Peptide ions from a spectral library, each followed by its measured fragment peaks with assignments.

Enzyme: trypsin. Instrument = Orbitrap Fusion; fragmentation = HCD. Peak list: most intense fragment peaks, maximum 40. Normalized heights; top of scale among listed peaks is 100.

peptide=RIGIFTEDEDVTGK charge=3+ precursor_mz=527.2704
#1 [147.113,8.2] [y1+]
#2 [186.124,5.5] [y2-H2O+]
#3 [187.108,4.9] [y2-NH3+]
#4 [203.103,9.0] [internal-TE-CO]
#5 [204.134,27.8] [y2+]
#6 [217.082,5.1] [internal-ED-CO]
#7 [227.066,7.0] [internal-ED-H2O]
#8 [231.098,6.8] [internal-TE]
#9 [231.113,6.9]
#10 [245.077,12.1] [internal-ED]
#11 [305.182,57.7] [y3+]
#12 [321.708,6.1]
#13 [327.214,18.4] [b3+]
#14 [346.125,4.4] [internal-TED]
#15 [360.104,15.3] [internal-DED]
#16 [386.230,10.9]
#17 [400.227,4.8] [b7-H2O++]
#18 [404.251,19.3] [y4+]
#19 [412.304,50.6] [a4+]
#20 [440.298,100.0] [b4+]
#21 [471.136,6.2]
#22 [515.598,4.3]
#23 [519.278,21.6] [y5+]
#24 [559.372,38.7] [a5+]
#25 [560.220,4.8]
#26 [587.367,65.0] [b5+]
#27 [630.310,7.8] [y6-H2O+]
#28 [644.389,7.3]
#29 [648.320,19.6] [y6+]
#30 [660.420,13.5] [a6+]
#31 [670.404,29.2] [b6-H2O+]
#32 [688.415,20.2] [b6+]
#33 [763.347,46.8] [y7+]
#34 [789.461,5.8] [a7+]
#35 [817.457,6.7] [b7+]
#36 [874.378,9.8] [y8-H2O+]
#37 [892.390,22.1] [y8+]
#38 [932.484,7.2] [b8+]
#39 [993.438,11.0] [y9+]
#40 [1176.553,4.4] [b10+]
Match probability: 0.99

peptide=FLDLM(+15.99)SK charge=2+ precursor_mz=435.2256
#1 [110.071,2.6]
#2 [120.081,100.0] [imm F]
#3 [129.102,9.4] [y1-H2O+]
#4 [130.086,4.1] [y1-NH3+]
#5 [136.076,4.1]
#6 [143.118,7.8]
#7 [147.113,6.3] [y1+]
#8 [159.113,2.7]
#9 [171.113,5.6]
#10 [175.119,9.3]
#11 [180.102,2.7]
#12 [197.128,2.8]
#13 [201.123,5.5] [internal-LD-CO]
#14 [215.139,5.3]
#15 [216.134,3.0] [y2-H2O+]
#16 [229.118,6.7] [internal-LD]
#17 [233.165,26.1] [a2+]
#18 [234.145,11.9] [y2+]
#19 [235.108,4.2]
#20 [261.160,2.8] [b2+]
#21 [284.197,2.6]
#22 [312.156,3.0]
#23 [317.182,11.5] [y3-CH4SO+]
#24 [342.203,2.9] [internal-LDL]
#25 [345.225,3.2]
#26 [376.154,4.5] [internal-DLM(+15.99)]
#27 [381.180,8.2] [y3+]
#28 [390.667,5.2]
#29 [430.266,6.5] [y4-CH4SO+]
#30 [458.309,6.4]
#31 [473.284,5.6]
#32 [494.264,5.6] [y4+]
#33 [545.293,16.1] [y5-CH4SO+]
#34 [557.377,2.9]
#35 [586.368,6.8]
#36 [609.292,12.1] [y5+]
#37 [628.414,5.0]
#38 [658.378,6.5] [y6-CH4SO+]
#39 [699.451,4.8]
#40 [722.375,3.3] [y6+]
Match probability: 0.99

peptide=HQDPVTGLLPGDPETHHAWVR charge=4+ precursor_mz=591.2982
#1 [172.662,9.3]
#2 [173.428,51.5]
#3 [175.119,20.4] [y1+]
#4 [202.078,33.2]
#5 [215.139,12.8]
#6 [229.231,8.5]
#7 [270.109,13.7] [internal-PGD]
#8 [283.474,8.4]
#9 [289.097,9.1]
#10 [310.247,9.4]
#11 [330.661,11.9] [b6-H2O++]
#12 [331.158,9.9]
#13 [359.169,23.6] [b7-H2O++]
#14 [372.434,10.6]
#15 [381.152,10.1] [b3+]
#16 [385.873,9.8]
#17 [419.461,10.8]
#18 [467.895,25.0] [y12+++]
#19 [468.229,26.9] [y12+++ M+1]
#20 [478.205,18.6] [b4+]
#21 [518.259,10.4] [y8++]
#22 [531.303,20.3] [y4+]
#23 [535.747,10.6]
#24 [558.282,17.4]
#25 [566.787,76.9] [y9++]
#26 [569.280,12.4]
#27 [623.688,10.4]
#28 [652.815,27.9] [y11++]
#29 [668.364,25.4] [y5+]
#30 [692.337,15.1] [y12-H2O++]
#31 [701.338,100.0] [y12++]
#32 [717.331,13.8] [b7-H2O+]
#33 [735.344,62.2] [b7+]
#34 [744.614,10.7]
#35 [805.423,18.1] [y6+]
#36 [848.427,48.9] [b8+]
#37 [906.466,14.0] [y7+]
#38 [1132.572,20.4] [y9+]
#39 [1227.560,14.4]
#40 [1794.201,12.2]
Match probability: 0.99